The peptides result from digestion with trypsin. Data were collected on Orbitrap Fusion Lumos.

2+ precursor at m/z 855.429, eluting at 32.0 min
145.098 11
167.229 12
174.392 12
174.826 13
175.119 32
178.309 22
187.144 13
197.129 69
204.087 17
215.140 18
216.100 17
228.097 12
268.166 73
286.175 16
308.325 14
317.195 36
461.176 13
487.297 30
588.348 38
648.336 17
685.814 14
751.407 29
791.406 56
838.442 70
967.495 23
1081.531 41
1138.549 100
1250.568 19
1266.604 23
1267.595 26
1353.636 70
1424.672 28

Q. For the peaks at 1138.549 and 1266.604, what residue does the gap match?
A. The gap comes to 128.055. The residue that fits is glutamine (Q), residue mass 128.059.

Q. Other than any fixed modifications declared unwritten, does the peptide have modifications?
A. No reportable modification.

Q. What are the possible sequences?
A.
  LTAASQGNESYTGIAAR, probability 99%

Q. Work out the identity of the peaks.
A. 175.119 [y1], 187.144 [a2], 197.129 [b2-H2O], 215.140 [b2], 216.100 [internal SQ], 268.166 [b3-H2O], 286.175 [b3], 317.195 [y3], 487.297 [y5], 588.348 [y6], 751.407 [y7], 838.442 [y8], 967.495 [y9], 1081.531 [y10], 1138.549 [y11], 1266.604 [y12], 1353.636 [y13], 1424.672 [y14]

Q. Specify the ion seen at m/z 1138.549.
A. m/z 1138.549 is identified as y11, representing the last 11 residues (GNESYTGIAAR), charge 1+.

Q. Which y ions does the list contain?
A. y1, y3, y5, y6, y7, y8, y9, y10, y11, y12, y13 and y14.